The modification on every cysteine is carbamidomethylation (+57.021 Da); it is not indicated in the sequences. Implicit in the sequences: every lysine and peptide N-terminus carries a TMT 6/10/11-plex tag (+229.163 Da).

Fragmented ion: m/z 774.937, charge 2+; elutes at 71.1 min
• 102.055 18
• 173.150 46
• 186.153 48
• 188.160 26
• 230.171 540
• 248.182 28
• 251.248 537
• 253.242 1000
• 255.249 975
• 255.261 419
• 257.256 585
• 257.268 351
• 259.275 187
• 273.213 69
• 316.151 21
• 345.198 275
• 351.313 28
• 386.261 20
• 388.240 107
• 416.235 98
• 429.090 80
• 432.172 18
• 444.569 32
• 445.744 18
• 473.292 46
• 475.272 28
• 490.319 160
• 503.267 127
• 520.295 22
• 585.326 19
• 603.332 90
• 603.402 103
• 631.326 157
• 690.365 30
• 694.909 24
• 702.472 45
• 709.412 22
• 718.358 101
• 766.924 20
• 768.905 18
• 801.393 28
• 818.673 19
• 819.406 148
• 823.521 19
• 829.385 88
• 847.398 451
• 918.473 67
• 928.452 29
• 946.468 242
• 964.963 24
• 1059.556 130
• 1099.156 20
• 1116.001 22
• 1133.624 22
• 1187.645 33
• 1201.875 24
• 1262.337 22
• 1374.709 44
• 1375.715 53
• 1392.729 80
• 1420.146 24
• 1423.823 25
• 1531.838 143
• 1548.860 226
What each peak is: y2 = 490.319, y3 = 603.402, y4 = 702.472, b1 = 345.198, b2 = 416.235, b3 = 503.267, b4 = 631.326, b5 = 718.358, b6 = 847.398, b7 = 946.468, b8 = 1059.556, y2-NH3 = 473.292, y9-NH3 = 1187.645, b6-H2O = 829.385, b7-H2O = 928.452, a2 = 388.240, a3 = 475.272, a4 = 603.332, a5 = 690.365, a6 = 819.406, a7 = 918.473, precursor = 1548.860, internal SEV = 316.151, internal SQSE = 432.172, imm. E = 102.055, tag ion = 230.171
Possible peptides:
#1 DASQSEVIKN | 99%
Molecular formula: C60[13C]8H115N15[15N]2O23; Species: Cyprinodon variegatus; Residues the ladder does not order: K9-N10

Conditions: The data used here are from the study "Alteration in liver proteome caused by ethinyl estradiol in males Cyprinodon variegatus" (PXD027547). The specimen is from Cyprinodon variegatus. The sample: run type: fraction series; material: liver; sex: male; TMT mix: 5 ethinyl estradiol 100 ng/L pools and 5 solvent control (DMSO) pools; time: 7 days exposure. The proteins had been digested by trypsin. The instrument was LTQ Orbitrap Elite.